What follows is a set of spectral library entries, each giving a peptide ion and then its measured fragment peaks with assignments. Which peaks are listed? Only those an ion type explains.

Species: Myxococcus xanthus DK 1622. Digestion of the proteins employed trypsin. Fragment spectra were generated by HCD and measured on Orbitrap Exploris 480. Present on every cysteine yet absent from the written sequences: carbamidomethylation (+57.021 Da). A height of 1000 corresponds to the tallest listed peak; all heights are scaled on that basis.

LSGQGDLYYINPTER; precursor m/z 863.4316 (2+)
(502.264, 537) "y(4)"
(616.303, 790) "y(5)"
(729.388, 362) "y(6)"
(854.421, 329) "prec-H2O++"
(892.451, 1000) "y(7)"
(1055.519, 813) "y(8)"
(1168.587, 348) "y(9)"
(1283.628, 266) "y(10)"
(1340.659, 575) "y(11)"
Conf.: high